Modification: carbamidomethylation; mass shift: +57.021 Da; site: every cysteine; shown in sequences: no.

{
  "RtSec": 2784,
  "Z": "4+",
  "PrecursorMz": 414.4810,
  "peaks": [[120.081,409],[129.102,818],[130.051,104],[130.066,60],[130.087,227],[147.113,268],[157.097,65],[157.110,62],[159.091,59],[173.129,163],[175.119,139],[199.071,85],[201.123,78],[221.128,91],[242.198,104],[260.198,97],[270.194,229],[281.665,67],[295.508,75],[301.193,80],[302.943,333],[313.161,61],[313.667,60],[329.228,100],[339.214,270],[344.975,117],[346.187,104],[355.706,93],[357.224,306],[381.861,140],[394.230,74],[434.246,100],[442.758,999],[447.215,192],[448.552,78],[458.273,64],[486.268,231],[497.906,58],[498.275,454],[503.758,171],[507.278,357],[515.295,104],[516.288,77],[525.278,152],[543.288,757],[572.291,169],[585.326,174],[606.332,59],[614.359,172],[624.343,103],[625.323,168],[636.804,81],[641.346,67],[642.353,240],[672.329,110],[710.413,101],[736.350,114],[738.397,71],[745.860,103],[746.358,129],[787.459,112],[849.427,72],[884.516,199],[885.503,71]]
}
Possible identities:
  RLSEGVEPWRGQLK, probability 99%
Elemental formula: C73H119N23O21 | Calculated monoisotopic mass: 1653.8951 Da | Precursor error: -0.1 ppm | Backbone bonds with an ion: 10 of 13 | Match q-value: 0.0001 | Protein match: Histone acetyltransferase KAT6A (KAT6A, Q92794) | Location: 939-952 | Species: Homo sapiens | Measured neutral mass: 1653.895 Da
Labelled peaks:
- 129.102: y1-H2O
- 130.087: y1-NH3
- 147.113: y1
- 157.097: internal GV
- 159.091: imm(W)
- 173.129: internal LS-CO
- 201.123: internal LS
- 242.198: a2
- 260.198: y2
- 270.194: b2
- 295.508: y7 3+
- 301.193: y5 2+
- 329.228: a3
- 339.214: b3-H2O
- 357.224: b3
- 394.230: y6 2+
- 434.246: y7-NH3 2+
- 442.758: y7 2+
- 458.273: a4
- 486.268: b4
- 498.275: y8-H2O 2+
- 507.278: y8 2+
- 515.295: a5
- 525.278: b5-H2O
- 543.288: b5
- 585.326: y10 2+
- 614.359: a6
- 624.343: b6-H2O
- 625.323: b6-NH3
- 642.353: b6
- 787.459: y6
- 884.516: y7

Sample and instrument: Taxonomy: Homo sapiens. Sample details: strain: HEK293; material: cells; extract: FLAG immunoprecipitation. Enzyme used for proteolysis: trypsin. Instrument: Q Exactive HF (fragmentation by HCD).